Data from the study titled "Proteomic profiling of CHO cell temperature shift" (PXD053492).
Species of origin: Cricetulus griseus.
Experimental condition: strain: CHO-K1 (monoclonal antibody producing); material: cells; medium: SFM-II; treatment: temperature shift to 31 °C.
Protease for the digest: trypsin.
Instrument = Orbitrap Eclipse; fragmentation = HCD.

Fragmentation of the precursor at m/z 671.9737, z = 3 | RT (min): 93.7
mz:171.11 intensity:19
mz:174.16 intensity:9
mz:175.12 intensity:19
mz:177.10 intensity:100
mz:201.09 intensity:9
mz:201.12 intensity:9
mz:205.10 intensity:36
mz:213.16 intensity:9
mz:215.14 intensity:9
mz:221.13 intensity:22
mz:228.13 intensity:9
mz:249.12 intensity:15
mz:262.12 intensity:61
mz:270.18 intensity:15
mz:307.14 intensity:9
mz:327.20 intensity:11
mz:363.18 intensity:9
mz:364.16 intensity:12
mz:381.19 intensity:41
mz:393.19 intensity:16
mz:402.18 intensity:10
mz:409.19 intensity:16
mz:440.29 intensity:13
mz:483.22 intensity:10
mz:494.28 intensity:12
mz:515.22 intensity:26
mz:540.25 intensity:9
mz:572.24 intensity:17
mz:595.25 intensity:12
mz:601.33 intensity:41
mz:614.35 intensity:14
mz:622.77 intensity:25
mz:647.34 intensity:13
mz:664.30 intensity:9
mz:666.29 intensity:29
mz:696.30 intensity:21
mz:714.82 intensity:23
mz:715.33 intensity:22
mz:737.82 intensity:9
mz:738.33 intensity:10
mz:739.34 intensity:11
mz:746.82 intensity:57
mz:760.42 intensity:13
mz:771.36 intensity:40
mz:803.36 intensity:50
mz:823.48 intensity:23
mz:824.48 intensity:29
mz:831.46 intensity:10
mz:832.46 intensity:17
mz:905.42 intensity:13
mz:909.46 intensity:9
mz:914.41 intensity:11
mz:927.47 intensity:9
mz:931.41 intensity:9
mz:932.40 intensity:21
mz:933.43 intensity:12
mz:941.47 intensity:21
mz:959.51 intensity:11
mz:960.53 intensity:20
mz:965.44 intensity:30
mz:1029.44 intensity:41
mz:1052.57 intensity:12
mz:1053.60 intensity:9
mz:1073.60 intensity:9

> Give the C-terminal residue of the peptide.
Arginine [R].

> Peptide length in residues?
It contains 18 residues.

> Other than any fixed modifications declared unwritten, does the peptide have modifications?
Yes. To be listed: oxidation on M17.

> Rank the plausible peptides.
{"GFGFITFTNPEHASDAM[Oxidation]R": "99%"}

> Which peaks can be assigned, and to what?
175.12 y1
177.10 a2
205.10 b2
215.14 internal IT
221.13 internal TF-CO
249.12 internal TF
262.12 b3
381.19 a4
393.19 y3
402.18 y7²⁺
409.19 b4
483.22 y9-CH4SO²⁺
515.22 y9²⁺
540.25 y10-CH4SO²⁺
572.24 y10²⁺
595.25 y5
622.77 y11²⁺
664.30 y12-CH4SO²⁺
666.29 y6
696.30 y12²⁺
737.82 y13-H2O²⁺
738.33 y13-NH3²⁺
739.34 y7-CH4SO
746.82 y13²⁺
803.36 y7
905.42 y16²⁺
932.40 y8
965.44 y9-CH4SO
1029.44 y9